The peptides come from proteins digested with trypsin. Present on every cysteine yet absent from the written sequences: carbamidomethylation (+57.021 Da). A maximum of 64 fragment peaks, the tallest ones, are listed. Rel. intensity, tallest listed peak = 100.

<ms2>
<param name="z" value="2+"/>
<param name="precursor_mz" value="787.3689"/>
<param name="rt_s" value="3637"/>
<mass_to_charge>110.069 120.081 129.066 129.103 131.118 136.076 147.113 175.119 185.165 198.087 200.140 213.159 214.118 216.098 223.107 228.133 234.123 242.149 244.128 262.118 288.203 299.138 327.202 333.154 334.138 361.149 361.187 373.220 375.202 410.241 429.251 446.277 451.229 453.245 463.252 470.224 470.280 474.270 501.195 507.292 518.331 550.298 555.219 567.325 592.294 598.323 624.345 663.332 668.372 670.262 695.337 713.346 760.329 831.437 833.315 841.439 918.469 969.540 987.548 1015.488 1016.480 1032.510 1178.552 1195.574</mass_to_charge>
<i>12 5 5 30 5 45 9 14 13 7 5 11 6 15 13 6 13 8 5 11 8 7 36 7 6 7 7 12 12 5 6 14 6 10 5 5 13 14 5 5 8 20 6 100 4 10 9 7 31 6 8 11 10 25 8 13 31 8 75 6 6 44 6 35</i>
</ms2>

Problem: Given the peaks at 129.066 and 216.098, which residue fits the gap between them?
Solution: It works out to 87.032, which fits serine (S) (residue mass 87.032).

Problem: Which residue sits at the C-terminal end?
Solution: Arginine (R).

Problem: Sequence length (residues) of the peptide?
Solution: 14 residues long.

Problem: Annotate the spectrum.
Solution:
* 175.119 = y1 +R
* 373.220 = y3 +PT
* 567.325 = y5 +PP
* 668.372 = y6 +T
* 831.437 = y7 +Y
* 918.469 = y8 +S
* 1032.510 = y9 +N
* 1195.574 = y10 +Y
* 129.066 = b2 +GA
* 216.098 = b3 +S
* 453.245 = y4-NH3
* 550.298 = y5-NH3
* 451.229 = y8-NH3²⁺
* 1015.488 = y9-NH3
* 1178.552 = y10-NH3
* 198.087 = b3-H2O
* 361.149 = b4-H2O
* 136.076 = Y immonium

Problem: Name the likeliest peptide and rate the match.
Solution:
1. GASYYNSYTPPPTR | 99%
Further peaks fit a co-eluting peptide: IVNFIPGVTDKDKK (2+, m/z 787.45): y1 147.113, b2 213.159, b3 327.202, b4 474.270, y4 518.331, y9 987.548